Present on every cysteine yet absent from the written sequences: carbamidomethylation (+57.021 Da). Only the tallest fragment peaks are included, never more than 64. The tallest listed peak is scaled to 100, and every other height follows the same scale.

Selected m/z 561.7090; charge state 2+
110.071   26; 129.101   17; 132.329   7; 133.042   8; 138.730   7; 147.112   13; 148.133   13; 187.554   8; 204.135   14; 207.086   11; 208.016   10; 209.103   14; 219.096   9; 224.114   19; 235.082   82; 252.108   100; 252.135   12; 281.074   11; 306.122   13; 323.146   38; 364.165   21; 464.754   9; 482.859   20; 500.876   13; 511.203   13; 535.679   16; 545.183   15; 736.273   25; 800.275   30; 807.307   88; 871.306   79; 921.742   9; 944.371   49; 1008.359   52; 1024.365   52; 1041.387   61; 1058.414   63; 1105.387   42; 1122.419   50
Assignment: NHACEM[+15.9949]CGK
Confidence: confident, 99%
Modifications: oxidation on M6; Theoretical neutral mass: 1121.4052 Da; Matched intensity: 66%; Bonds covered: 7 of 8; Residues the ladder does not order: C4-E5
Fragment ions:
mz,ion
252.11,b2
807.31,y7-CH4SO
235.08,b2-NH3
871.31,y7
1008.36,y8
1122.42,precursor
944.37,y8-CH4SO
323.15,b3
800.28,y6
110.07,imm(H)
736.27,y6-CH4SO
364.17,y3
224.11,a2
129.10,y1-H2O
204.14,y2
209.10,internal-HA
147.11,y1
511.20,y4
306.12,b3-NH3
133.04,imm(C(cam))

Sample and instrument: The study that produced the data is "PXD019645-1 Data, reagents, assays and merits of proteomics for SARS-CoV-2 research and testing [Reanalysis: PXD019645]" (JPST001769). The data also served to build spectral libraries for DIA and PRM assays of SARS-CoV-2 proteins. The digestion used trypsin. Spectrometer: Orbitrap Fusion Lumos.